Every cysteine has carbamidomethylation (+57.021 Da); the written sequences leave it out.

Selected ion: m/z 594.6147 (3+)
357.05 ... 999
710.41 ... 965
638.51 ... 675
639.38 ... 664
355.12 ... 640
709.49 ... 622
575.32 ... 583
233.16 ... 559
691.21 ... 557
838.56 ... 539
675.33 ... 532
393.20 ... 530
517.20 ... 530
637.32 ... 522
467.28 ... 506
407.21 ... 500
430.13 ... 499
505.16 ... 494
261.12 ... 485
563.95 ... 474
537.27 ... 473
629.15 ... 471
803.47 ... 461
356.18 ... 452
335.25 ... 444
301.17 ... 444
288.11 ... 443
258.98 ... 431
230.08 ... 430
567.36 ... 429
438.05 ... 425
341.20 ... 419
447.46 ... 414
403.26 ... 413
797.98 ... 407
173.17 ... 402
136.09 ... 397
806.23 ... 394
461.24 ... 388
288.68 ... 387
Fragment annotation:
y5	567.36
y6	638.51
y7	709.49
y8	838.56
b3	288.11
b11(2+)	537.27
imm. Y	136.09
Match: SAEAANQGSQEAATYGVK
Reliability: 90%
Calculated monoisotopic mass: 1780.8228 Da | Share of listed intensity explained: 18% | Backbone bonds with an ion: 5 of 17 | Protein: Dihydropteridine reductase (Tery_0696, Q118E3) | Protein positions: 36-53 | Stretches of unproven order: S1-E3, A4-Q10, T14-K18

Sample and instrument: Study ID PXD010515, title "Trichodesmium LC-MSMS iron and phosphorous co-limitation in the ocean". Taxon: Trichodesmium erythraeum IMS101. The proteins had been digested by trypsin. Which instrument? Orbitrap Fusion. Fragment m/z values are accurate only to about 0.5.